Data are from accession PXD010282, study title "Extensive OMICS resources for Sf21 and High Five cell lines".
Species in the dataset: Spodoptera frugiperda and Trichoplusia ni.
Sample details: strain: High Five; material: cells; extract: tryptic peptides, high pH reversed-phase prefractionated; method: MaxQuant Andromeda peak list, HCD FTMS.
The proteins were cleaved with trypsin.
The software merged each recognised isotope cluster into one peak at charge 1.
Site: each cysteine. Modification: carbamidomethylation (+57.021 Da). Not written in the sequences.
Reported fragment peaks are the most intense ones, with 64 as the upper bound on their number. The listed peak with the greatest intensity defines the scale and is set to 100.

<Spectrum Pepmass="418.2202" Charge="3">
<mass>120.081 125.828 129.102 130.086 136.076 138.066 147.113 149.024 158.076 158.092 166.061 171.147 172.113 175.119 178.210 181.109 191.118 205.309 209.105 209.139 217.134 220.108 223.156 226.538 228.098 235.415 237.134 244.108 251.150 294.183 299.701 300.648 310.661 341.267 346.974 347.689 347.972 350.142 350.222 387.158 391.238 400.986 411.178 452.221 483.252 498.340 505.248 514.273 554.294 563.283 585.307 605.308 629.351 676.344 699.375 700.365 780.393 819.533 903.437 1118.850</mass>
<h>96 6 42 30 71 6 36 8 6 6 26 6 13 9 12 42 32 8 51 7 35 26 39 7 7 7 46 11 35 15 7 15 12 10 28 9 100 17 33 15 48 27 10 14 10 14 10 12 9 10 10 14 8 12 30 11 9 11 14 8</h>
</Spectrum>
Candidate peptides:
1) VHLPDHYPFK 99%
Theoretical neutral mass: 1251.6400 Da
Explained intensity: 36%
Bonds covered: 6 of 9
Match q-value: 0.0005
Marked peaks:
  120.081 immonium F
  129.102 y1-H2O
  130.086 y1-NH3
  136.076 immonium Y
  147.113 y1
  209.139 a2
  237.134 b2
  294.183 y2
  350.222 b3
  391.238 y3
  452.221 y7^2
  554.294 y4
  903.437 y7